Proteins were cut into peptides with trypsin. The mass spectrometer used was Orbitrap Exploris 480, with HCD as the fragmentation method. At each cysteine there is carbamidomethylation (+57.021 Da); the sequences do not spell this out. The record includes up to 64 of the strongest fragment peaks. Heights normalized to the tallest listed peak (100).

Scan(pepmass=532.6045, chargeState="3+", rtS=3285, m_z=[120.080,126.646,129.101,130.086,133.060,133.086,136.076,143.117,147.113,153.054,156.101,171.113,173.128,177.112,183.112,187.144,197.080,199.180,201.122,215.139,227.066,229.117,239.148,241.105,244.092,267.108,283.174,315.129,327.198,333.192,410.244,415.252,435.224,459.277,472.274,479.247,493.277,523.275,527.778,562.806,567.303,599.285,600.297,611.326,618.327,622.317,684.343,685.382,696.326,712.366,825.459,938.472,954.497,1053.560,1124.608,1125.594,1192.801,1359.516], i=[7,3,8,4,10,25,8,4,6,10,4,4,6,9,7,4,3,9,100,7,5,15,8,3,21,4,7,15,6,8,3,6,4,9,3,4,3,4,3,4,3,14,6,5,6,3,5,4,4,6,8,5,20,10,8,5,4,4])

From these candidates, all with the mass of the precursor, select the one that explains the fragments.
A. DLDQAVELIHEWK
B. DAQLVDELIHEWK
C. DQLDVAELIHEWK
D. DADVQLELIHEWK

Candidate A: DLDQAVELIHEWK.

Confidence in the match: 0.99
Matched peaks: 129.10 y1-18; 130.09 y1-17; 143.12 int. AV-28; 147.11 y1; 171.11 int. AV; 201.12 a2; 229.12 b2; 244.09 int. DQ; 267.11 int. HE; 315.13 int. DQA; 333.19 y2; 493.28 int. ELIH; 562.81 y9(2+); 599.29 y4; 618.33 y10-17(2+); 684.34 y11(2+); 712.37 y5; 825.46 y6; 954.50 y7; 1053.56 y8; 1124.61 y9